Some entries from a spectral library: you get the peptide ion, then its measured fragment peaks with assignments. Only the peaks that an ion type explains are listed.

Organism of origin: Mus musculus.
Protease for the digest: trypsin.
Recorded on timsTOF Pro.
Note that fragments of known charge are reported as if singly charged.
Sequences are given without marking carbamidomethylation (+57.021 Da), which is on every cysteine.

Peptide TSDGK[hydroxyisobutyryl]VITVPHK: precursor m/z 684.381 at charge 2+
<pre>
m_z = 381.225 | rel = 142 | id = y3;
m_z = 387.187 | rel = 16 | id = int DGK[hydroxyisobutyryl];
m_z = 480.293 | rel = 42 | id = y4;
m_z = 547.273 | rel = 29 | id = a5;
m_z = 557.258 | rel = 48 | id = b5-H2O;
m_z = 575.266 | rel = 70 | id = b5;
m_z = 581.341 | rel = 102 | id = y5;
m_z = 694.427 | rel = 188 | id = y6;
m_z = 769.406 | rel = 18 | id = b7-H2O;
m_z = 787.419 | rel = 51 | id = b7;
m_z = 793.494 | rel = 256 | id = y7;
m_z = 870.460 | rel = 35 | id = b8-H2O;
m_z = 888.468 | rel = 27 | id = b8;
m_z = 969.526 | rel = 42 | id = b9-H2O;
m_z = 987.537 | rel = 26 | id = b9;
m_z = 1007.621 | rel = 26 | id = y8;
m_z = 1064.649 | rel = 49 | id = y9;
m_z = 1179.673 | rel = 80 | id = y10;
m_z = 1221.643 | rel = 18 | id = b11;
m_z = 1266.710 | rel = 33 | id = y11;
m_z = 1367.756 | rel = 999 | id = parent
</pre>
Confidence: 90%

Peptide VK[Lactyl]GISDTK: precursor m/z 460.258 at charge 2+
<pre>
m_z = 248.159 | rel = 12 | id = y2;
m_z = 300.193 | rel = 80 | id = b2;
m_z = 357.213 | rel = 16 | id = b3;
m_z = 450.222 | rel = 58 | id = y4;
m_z = 470.297 | rel = 31 | id = b4;
m_z = 563.301 | rel = 19 | id = y5;
m_z = 602.319 | rel = 20 | id = y6-H2O;
m_z = 620.324 | rel = 505 | id = y6;
m_z = 672.358 | rel = 164 | id = b6;
m_z = 773.407 | rel = 11 | id = b7;
m_z = 820.441 | rel = 298 | id = y7;
m_z = 919.511 | rel = 999 | id = parent
</pre>
Confidence: 90%